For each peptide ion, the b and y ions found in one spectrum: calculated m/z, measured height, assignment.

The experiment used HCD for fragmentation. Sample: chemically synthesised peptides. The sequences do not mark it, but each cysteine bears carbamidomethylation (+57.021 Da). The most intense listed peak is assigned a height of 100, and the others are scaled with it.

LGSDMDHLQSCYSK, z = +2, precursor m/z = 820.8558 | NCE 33
m/z 147.113 (43) <y1>
m/z 171.113 (29) <b2>
m/z 234.145 (100) <y2>
m/z 258.145 (11) <b3>
m/z 373.172 (29) <b4>
m/z 397.208 (46) <y3>
m/z 499.224 (4) <b9++>
m/z 504.212 (6) <b5>
m/z 511.740 (24) <y8++>
m/z 542.740 (5) <b10++>
m/z 557.239 (31) <y4>
m/z 569.253 (9) <y9++>
m/z 619.239 (19) <b6>
m/z 622.755 (3) <b11++>
m/z 634.774 (26) <y10++>
m/z 644.271 (73) <y5>
m/z 692.287 (24) <y11++>
m/z 735.803 (41) <y12++>
m/z 747.803 (2) <b13++>
m/z 756.298 (71) <b7>
m/z 764.314 (66) <y13++>
m/z 772.329 (60) <y6>
m/z 869.382 (47) <b8>
m/z 885.413 (66) <y7>
m/z 997.441 (36) <b9>
m/z 1022.472 (56) <y8>
m/z 1084.473 (16) <b10>
m/z 1137.499 (39) <y9>
m/z 1244.503 (16) <b11>
m/z 1268.540 (14) <y10>
m/z 1383.567 (7) <y11>
m/z 1407.567 (13) <b12>
m/z 1470.599 (4) <y12>
m/z 1494.599 (6) <b13>
m/z 1527.620 (5) <y13>

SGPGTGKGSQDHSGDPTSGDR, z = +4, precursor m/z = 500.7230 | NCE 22
m/z 145.061 (10) <b2>
m/z 175.119 (2) <y1>
m/z 217.603 (18) <y4++>
m/z 316.654 (17) <y6++>
m/z 347.167 (23) <y3>
m/z 434.199 (100) <y4>
m/z 456.864 (10) <b15+++>
m/z 457.204 (8) <b6>
m/z 489.215 (6) <b16+++>
m/z 522.897 (14) <b17+++>
m/z 534.236 (6) <y16+++>
m/z 535.247 (8) <y5>
m/z 555.252 (2) <b12++>
m/z 567.919 (5) <y17+++>
m/z 586.926 (14) <y18+++>
m/z 619.277 (43) <y19+++>
m/z 632.300 (10) <y6>
m/z 638.284 (11) <y20+++>
m/z 684.792 (61) <b15++>
m/z 733.319 (19) <b16++>
m/z 783.843 (10) <b17++>

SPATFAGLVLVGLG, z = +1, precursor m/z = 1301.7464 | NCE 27
m/z 357.177 (6) <b4>
m/z 504.245 (8) <b5>
m/z 575.282 (16) <b6>
m/z 632.304 (23) <b7>
m/z 745.388 (61) <b8>
m/z 844.456 (100) <b9>
m/z 957.540 (71) <b10>
m/z 1056.609 (44) <b11>
m/z 1113.630 (25) <b12>
m/z 1226.714 (14) <b13>

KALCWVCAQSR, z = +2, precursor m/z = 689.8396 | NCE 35
m/z 175.119 (45) <y1>
m/z 200.139 (21) <b2>
m/z 262.151 (11) <y2>
m/z 313.223 (21) <b3>
m/z 390.210 (9) <y3>
m/z 461.247 (23) <y4>
m/z 473.254 (10) <b4>
m/z 533.732 (3) <y8++>
m/z 559.268 (3) <b9++>
m/z 621.277 (83) <y5>
m/z 659.333 (6) <b5>
m/z 720.346 (75) <y6>
m/z 758.402 (7) <b6>
m/z 906.425 (90) <y7>
m/z 989.470 (2) <b8>
m/z 1066.456 (100) <y8>
m/z 1179.540 (61) <y9>
m/z 1250.577 (56) <y10>

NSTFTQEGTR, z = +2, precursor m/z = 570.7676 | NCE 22
m/z 175.119 (5) <y1>
m/z 202.082 (69) <b2>
m/z 276.167 (4) <y2>
m/z 303.130 (18) <b3>
m/z 333.188 (23) <y3>
m/z 346.172 (1) <y6++>
m/z 419.706 (9) <y7++>
m/z 450.198 (7) <b4>
m/z 462.231 (25) <y4>
m/z 470.230 (21) <y8++>
m/z 513.746 (18) <y9++>
m/z 551.246 (6) <b5>
m/z 590.289 (33) <y5>
m/z 679.305 (3) <b6>
m/z 691.337 (85) <y6>
m/z 808.347 (4) <b7>
m/z 838.405 (100) <y7>
m/z 865.369 (1) <b8>
m/z 939.453 (80) <y8>
m/z 966.416 (1) <b9>
m/z 1026.485 (4) <y9>

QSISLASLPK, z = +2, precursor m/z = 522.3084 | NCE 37
m/z 147.113 (12) <y1>
m/z 216.098 (8) <b2>
m/z 244.166 (100) <y2>
m/z 314.705 (1) <y6++>
m/z 329.182 (2) <b3>
m/z 357.250 (9) <y3>
m/z 416.214 (1) <b4>
m/z 444.282 (11) <y4>
m/z 515.319 (22) <y5>
m/z 628.403 (11) <y6>
m/z 715.435 (25) <y7>
m/z 828.519 (6) <y8>
m/z 915.551 (3) <y9>

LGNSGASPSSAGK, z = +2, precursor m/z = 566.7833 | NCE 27
m/z 147.113 (2) <y1>
m/z 171.113 (18) <b2>
m/z 204.134 (12) <y2>
m/z 275.171 (7) <y3>
m/z 285.156 (27) <b3>
m/z 362.203 (7) <y4>
m/z 372.188 (20) <b4>
m/z 424.709 (5) <y10++>
m/z 429.209 (5) <b5>
m/z 449.235 (4) <y5>
m/z 481.731 (18) <y11++>
m/z 500.246 (5) <b6>
m/z 510.241 (4) <y12++>
m/z 546.288 (68) <y6>
m/z 587.278 (6) <b7>
m/z 633.320 (74) <y7>
m/z 704.357 (36) <y8>
m/z 761.379 (100) <y9>
m/z 848.411 (61) <y10>
m/z 858.395 (5) <b10>
m/z 929.432 (2) <b11>
m/z 962.454 (13) <y11>
m/z 1019.475 (36) <y12>